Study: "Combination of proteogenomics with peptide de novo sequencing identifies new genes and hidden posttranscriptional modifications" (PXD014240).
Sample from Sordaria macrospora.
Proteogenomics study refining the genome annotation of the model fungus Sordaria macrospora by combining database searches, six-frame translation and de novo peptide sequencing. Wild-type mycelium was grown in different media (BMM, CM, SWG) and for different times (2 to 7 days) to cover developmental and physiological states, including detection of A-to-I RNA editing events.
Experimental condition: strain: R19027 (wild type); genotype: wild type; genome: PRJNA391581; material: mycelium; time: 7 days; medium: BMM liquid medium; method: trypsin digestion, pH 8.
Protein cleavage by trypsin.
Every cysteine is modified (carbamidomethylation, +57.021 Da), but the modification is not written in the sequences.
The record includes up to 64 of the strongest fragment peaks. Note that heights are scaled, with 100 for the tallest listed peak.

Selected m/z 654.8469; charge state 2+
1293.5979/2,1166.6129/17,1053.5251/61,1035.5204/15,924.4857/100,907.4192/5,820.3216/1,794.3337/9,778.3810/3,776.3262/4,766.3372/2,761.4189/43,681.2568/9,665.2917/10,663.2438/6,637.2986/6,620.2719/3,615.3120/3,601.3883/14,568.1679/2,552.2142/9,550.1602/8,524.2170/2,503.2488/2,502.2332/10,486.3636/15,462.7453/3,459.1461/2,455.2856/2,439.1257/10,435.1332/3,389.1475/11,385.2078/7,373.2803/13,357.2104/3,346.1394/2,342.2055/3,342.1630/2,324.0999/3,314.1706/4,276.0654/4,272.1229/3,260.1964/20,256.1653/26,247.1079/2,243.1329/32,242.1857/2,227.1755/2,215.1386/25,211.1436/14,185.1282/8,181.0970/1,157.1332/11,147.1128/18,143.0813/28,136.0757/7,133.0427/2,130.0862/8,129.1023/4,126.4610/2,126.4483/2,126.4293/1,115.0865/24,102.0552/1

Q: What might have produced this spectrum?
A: AALEYCDLLLK
Probability: 99%
Next best: n/a

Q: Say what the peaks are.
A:
E immonium	102.0552
a2	115.0865
y1-H2O	129.1023
y1-NH3	130.0862
C(cam) immonium	133.0427
Y immonium	136.0757
b2	143.0813
y1	147.1128
internal-AL-CO	157.1332
internal-AL	185.1282
internal-LE-CO	215.1386
internal-LL	227.1755
y2-H2O	242.1857
internal-LE	243.1329
b3	256.1653
y2	260.1964
internal-CD	276.0654
internal-ALE	314.1706
internal-YC	324.0999
a4	357.2104
y3	373.2803
b4	385.2078
internal-CDL	389.1475
internal-YCD	439.1257
internal-DLLL	455.2856
y7^2	462.7453
y4	486.3636
internal-CDLL	502.2332
internal-YCDL	552.2142
internal-EYCD	568.1679
y5	601.3883
y6	761.4189
y7	924.4857
y8-H2O	1035.5204
y8	1053.5251
y9	1166.6129

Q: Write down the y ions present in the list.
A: y1, y2, y3, y4, y5, y6, y7, y8 and y9.

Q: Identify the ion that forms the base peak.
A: The peak at m/z 924.4857 belongs to y7, i.e. the last 7 residues (YCDLLLK), charge 1+.

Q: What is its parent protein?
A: Phospho-2-dehydro-3-deoxyheptonate aldolase (SMACR_08477, A0A8S8ZI64), residues 83 to 93.